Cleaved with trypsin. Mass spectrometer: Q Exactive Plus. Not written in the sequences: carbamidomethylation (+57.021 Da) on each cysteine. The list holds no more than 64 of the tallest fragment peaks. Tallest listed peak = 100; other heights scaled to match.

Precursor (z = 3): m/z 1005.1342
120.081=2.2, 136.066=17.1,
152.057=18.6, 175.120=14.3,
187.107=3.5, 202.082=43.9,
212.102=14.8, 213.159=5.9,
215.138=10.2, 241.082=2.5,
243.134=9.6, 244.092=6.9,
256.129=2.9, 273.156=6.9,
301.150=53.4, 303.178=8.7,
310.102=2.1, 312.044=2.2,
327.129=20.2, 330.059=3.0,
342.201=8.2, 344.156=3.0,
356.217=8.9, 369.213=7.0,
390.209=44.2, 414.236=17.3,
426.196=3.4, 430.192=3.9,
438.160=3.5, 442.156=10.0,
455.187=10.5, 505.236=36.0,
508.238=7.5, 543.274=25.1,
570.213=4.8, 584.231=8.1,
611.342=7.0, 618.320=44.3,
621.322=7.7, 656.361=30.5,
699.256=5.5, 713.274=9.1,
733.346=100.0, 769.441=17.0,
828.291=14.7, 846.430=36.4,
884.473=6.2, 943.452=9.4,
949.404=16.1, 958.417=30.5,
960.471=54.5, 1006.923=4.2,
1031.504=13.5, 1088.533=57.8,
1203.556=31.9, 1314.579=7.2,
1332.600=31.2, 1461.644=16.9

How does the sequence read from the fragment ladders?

The precursor at m/z 1005.1342 with charge 3+ has a neutral mass of 3012.381 Da.

Starting from water plus a proton (19.018), the y series reads from the C-terminus:
y1 175.120: +156.102 = R
y2 303.178: +128.058 = Q
y3 390.209: +87.031 = S
y4 505.236: +115.027 = D
y5 618.320: +113.084 = L/I
y6 733.346: +115.026 = D
y7 846.430: +113.084 = L/I
y8 960.471: +114.041 = N
y9 1031.504: +71.033 = A
y10 1088.533: +57.029 = G
y11 1203.556: +115.023 = D
y12 1332.600: +129.044 = E
y13 1461.644: +129.044 = E
Final y -> MH+: 1551.74 = an unread stretch

b-ion series, N-terminus onward, starting at 1.007 (a proton):
b2 202.082: +201.075 = a mass that would fit N + S
b3 301.150: +99.068 = V
b4 414.236: +113.086 = L/I
b5 543.274: +129.038 = E
b6 656.361: +113.087 = L/I
b7 769.441: +113.080 = L/I
b8 884.473: +115.032 = D

Between the cleavages of b 884.473 and y 1461.644, by the precursor mass: 668.28 = an unread stretch

What the steps support is [201.075 Da]VLELLD[668.28 Da]EEDGANLDLDSQR; they leave the rest open. Leu and Ile weigh the same, so both are written L.

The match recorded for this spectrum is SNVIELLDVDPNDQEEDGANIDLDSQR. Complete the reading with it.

- SN: calculated 201.075, observed 201.075
- VDPNDQ: calculated 668.277, observed 668.28
The peptide's calculated mass is 3012.380 Da.

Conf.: 0.99
Interpreted peaks: 175.120 (y1), 303.178 (y2), 390.209 (y3), 505.236 (y4), 618.320 (y5), 733.346 (y6), 846.430 (y7), 960.471 (y8), 1031.504 (y9), 1088.533 (y10), 1203.556 (y11), 1332.600 (y12), 1461.644 (y13), 958.417 (y17++), 202.082 (b2), 301.150 (b3), 414.236 (b4), 543.274 (b5), 656.361 (b6), 769.441 (b7), 884.473 (b8), 943.452 (y8-NH3), 1314.579 (y12-H2O), 949.404 (y17-H2O++), 1006.923 (y18-H2O++), 273.156 (a3), 212.102 (int PN), 213.159 (int VI), 215.138 (int IE-CO), 243.134 (int IE), 244.092 (int DQ), 327.129 (int DPN), 342.201 (int VIE), 356.217 (int IEL), 426.196 (int VDPN), 442.156 (int DPND), 455.187 (int PNDQ), 584.231 (int PNDQE), 713.274 (int PNDQEE)